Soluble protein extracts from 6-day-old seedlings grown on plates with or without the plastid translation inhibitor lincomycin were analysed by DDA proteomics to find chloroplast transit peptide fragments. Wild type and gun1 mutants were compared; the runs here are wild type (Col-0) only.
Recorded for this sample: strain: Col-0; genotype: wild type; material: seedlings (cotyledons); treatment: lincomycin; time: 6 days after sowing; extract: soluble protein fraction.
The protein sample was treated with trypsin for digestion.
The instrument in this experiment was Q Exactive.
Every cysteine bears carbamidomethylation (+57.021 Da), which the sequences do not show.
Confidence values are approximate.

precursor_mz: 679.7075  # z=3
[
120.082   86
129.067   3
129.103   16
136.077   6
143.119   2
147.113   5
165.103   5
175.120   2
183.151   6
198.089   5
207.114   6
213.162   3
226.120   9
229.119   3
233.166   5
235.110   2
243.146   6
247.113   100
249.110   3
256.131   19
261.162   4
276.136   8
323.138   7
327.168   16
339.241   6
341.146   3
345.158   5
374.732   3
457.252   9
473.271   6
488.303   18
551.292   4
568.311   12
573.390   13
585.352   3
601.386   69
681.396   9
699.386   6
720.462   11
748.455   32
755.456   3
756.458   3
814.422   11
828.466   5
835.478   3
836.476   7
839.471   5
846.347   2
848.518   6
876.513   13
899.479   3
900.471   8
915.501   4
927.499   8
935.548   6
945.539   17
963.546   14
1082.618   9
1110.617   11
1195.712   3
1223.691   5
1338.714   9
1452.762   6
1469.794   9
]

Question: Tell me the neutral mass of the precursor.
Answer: 2036.101 Da, which is the difference m/z − 1.00728 multiplied by 3.

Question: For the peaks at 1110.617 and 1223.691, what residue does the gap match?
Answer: The residue matching the gap of 113.074 is leucine or isoleucine (L/I), residue mass 113.084.

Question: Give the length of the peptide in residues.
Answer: Residue count: 17.

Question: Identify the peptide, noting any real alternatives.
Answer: RAFLLFQSFLDNKPLPM [very high, 99%]

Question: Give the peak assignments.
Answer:
- 120.082: immonium F
- 207.114: internal-SF-CO
- 229.119: internal-LD
- 233.166: internal-FL-CO
- 235.110: internal-SF
- 243.146: internal-NK
- 247.113: y(2)
- 261.162: internal-FL
- 276.136: internal-FQ
- 339.241: internal-KPL
- 374.732: b(6)++
- 457.252: y(4)
- 473.271: b(8)-H2O++
- 488.303: b(4)
- 568.311: y(5)-NH3
- 573.390: a(5)
- 585.352: y(5)
- 601.386: b(5)
- 699.386: y(6)
- 720.462: a(6)
- 748.455: b(6)
- 814.422: y(7)
- 839.471: b(14)++
- 848.518: a(7)
- 876.513: b(7)
- 927.499: y(8)
- 935.548: a(8)
- 945.539: b(8)-H2O
- 963.546: b(8)
- 1082.618: a(9)
- 1110.617: b(9)
- 1195.712: a(10)
- 1223.691: b(10)
- 1338.714: b(11)
- 1452.762: b(12)